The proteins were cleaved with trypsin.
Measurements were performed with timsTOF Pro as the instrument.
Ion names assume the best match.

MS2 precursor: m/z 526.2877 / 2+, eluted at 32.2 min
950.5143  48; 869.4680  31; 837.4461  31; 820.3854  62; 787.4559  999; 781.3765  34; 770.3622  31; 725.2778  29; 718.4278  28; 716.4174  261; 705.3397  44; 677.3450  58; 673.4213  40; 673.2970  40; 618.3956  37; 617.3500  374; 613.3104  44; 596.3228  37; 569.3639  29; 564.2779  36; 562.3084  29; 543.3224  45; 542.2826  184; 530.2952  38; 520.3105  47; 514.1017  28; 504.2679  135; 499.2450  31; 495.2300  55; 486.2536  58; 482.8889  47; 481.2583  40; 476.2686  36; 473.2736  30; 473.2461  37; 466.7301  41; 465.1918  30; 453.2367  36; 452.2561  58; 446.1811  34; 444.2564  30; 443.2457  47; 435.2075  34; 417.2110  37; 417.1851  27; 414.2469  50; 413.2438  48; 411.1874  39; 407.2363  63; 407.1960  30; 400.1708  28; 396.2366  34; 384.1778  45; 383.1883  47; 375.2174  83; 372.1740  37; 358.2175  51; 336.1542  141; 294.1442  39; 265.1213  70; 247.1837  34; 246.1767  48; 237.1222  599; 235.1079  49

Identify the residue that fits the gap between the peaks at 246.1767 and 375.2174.
The gap amounts to 129.0407; the matching residue is glutamate (E) at residue mass 129.0426.

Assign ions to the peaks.
y2 246.1767, y3 375.2174, y4 504.2679, y5 617.3500, y6 716.4174, y7 787.4559, y8 950.5143, b2 265.1213, b3 336.1542, b6 677.3450, y4-H2O 486.2536, b4-H2O 417.2110, b5-H2O 530.2952, a2 237.1222, internal YA 235.1079, internal LEE 372.1740

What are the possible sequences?
TYAVLEEVK
How sure: confident, 99%

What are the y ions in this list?
y2, y3, y4, y5, y6, y7 and y8.

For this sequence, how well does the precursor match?
Calculated m/z: 526.2871; error: +1.1 ppm.

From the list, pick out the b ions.
b2, b3 and b6.